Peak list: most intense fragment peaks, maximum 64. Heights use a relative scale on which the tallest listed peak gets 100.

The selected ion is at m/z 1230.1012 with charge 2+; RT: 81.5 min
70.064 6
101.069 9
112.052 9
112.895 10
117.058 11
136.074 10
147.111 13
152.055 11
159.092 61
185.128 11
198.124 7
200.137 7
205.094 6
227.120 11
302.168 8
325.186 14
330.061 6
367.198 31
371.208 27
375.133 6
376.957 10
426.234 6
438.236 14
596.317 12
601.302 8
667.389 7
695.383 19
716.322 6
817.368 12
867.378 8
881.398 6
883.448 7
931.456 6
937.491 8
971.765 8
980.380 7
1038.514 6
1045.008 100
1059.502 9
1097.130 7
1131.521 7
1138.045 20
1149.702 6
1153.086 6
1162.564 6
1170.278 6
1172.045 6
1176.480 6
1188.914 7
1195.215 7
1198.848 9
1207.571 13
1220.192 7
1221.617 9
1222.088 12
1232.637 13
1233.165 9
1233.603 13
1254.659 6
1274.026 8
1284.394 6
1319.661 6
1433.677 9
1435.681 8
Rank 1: ALWPQVTTENLFELTDYAGYK (99%)
Modifications: none
Formula: C115H167N25O35
Error: -7.2 ppm
Share of listed intensity explained: 56%
Cleavages seen: 13 of 20
Organism: Pseudomonas taiwanensis
Precursor neutral mass: 2458.188 Da
Order not fixed by the main ion series: A1-L2, P4-Q5, T7-E9, L11-F12, E13-L14, G19-Y20
Peak assignments: imm(P) = 70.064 | imm(Y) = 136.074 | y(1) = 147.111 | imm(W) = 159.092 | b(2) = 185.128 | int. VTT = 302.168 | int. PQV = 325.186 | y(3) = 367.198 | b(3) = 371.208 | int. PQVT = 426.234 | y(4) = 438.236 | b(5) = 596.317 | y(5) = 601.302 | a(6) = 667.389 | b(6) = 695.383 | y(6) = 716.322 | y(7) = 817.368 | y(18)++ = 1045.008 | y(9) = 1059.502 | y(19)++ = 1138.045 | parent-NH3++ = 1221.617 | y(11) = 1319.661 | y(12) = 1433.677

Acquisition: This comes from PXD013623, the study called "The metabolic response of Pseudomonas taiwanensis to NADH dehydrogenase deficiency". The sample was taken from Pseudomonas taiwanensis. The study tests whether the three respiratory-chain NADH dehydrogenases of the obligate aerobe Pseudomonas taiwanensis are essential, and how knocking out their genes affects physiology and metabolism. Proteomes of wild type and knockout strains were sampled at early, mid and late exponential growth. Sample conditions: strain: VLB120; material: cells. Proteins were digested with trypsin. The instrument used was 6550 iFunnel Q-TOF LC/MS.